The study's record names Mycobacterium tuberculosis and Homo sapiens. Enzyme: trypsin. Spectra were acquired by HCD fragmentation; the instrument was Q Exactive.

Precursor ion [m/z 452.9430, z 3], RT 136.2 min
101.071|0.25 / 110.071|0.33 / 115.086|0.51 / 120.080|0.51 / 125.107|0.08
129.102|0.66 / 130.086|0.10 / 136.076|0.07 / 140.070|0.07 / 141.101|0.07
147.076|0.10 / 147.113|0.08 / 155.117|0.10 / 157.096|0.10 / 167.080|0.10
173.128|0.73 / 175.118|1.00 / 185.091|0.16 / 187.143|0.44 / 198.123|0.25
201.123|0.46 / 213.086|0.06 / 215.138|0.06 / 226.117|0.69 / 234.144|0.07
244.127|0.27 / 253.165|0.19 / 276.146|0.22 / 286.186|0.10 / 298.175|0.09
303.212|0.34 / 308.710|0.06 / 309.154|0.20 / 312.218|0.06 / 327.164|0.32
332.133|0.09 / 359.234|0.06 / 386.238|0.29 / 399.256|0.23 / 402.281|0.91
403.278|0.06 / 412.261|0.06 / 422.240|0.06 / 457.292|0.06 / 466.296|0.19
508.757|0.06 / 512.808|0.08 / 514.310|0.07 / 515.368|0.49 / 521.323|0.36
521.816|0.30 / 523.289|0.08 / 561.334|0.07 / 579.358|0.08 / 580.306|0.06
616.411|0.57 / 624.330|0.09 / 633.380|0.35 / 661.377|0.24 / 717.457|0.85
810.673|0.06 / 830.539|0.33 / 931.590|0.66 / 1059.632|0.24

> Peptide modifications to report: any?
No, none to report.

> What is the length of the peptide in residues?
12 amino acid residues.

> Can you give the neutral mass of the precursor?
Subtract 1.00728 from the m/z and multiply the result by 3: 1355.807 Da.

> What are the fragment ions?
y1: 175.118
y2: 303.212
y3: 402.281
y4: 515.368
y5: 616.411
y5(2+): 308.710
y6: 717.457
y6(2+): 359.234
y7: 830.539
y8: 931.590
y8(2+): 466.296
y9: 1059.632
y10(3+): 386.238
b2: 201.123
b3: 298.175
y2-NH3: 286.186
y8-H2O(2+): 457.292
y9-H2O(2+): 521.323
y9-NH3(2+): 521.816
a2: 173.128
internal SP-CO: 157.096
internal SP-H2O: 167.080
internal SP: 185.091
internal TL-CO: 187.143
internal PQ-CO: 198.123
internal TL: 215.138
internal PQ: 226.117
internal PQT-H2O: 309.154
internal PQT: 327.164
imm. Q: 101.071

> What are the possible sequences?
  LSPQTLTTIVKR (very strong, 99%)